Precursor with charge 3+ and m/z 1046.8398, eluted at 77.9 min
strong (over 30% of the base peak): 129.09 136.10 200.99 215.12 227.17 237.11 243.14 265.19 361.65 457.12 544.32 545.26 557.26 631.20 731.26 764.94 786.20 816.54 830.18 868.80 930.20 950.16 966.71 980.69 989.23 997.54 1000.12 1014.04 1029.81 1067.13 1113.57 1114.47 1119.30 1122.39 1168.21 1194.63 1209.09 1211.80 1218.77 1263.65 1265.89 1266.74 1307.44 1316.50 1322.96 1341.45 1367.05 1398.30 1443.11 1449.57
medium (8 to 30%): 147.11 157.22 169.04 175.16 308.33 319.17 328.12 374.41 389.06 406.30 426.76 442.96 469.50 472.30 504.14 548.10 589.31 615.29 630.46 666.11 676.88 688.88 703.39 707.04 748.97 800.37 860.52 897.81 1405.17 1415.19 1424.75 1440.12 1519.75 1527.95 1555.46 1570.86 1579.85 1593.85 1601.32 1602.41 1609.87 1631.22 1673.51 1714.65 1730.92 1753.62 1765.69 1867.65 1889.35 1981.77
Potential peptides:
  LEYTTGDETETPCQKELSPAELDNILTK, probability 98%
Mods: none; Molecular formula: C134H216N32O52S; Calculated monoisotopic mass: 3137.4962 Da; Matched intensity: 25%; Bond coverage: 10 of 27; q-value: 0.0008; Precursor neutral mass: 3137.498 Da; Order not shown by the fragments: L1-E2, G6-T11, P12-Q14, K15-S18, P19-E21, D23-T27
What each peak is:
m/z 129.09: y1-H2O
m/z 136.10: Imm-Y
m/z 147.11: y1
m/z 215.12: a2
m/z 243.14: b2
m/z 406.30: b3
m/z 703.39: y6
m/z 786.20: y14++
m/z 816.54: y7
m/z 950.16: y17++
m/z 1113.57: y10
m/z 1114.47: y10 M+1
m/z 1218.77: b22++
m/z 1265.89: y23++
m/z 1316.50: y24++
m/z 1367.05: y25++
m/z 1424.75: y13-H2O
m/z 1570.86: y14

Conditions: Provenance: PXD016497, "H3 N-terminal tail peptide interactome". Sampled organism(s): Xenopus laevis. Experimental condition: material: egg extract; extract: biotinylated H3.3 N-terminal tail peptide pull-down, streptavidin beads. The proteins had been digested by trypsin. Fragment spectra were generated by HCD and measured on Orbitrap Fusion. The fragment scans are low resolution (about ±0.5 m/z).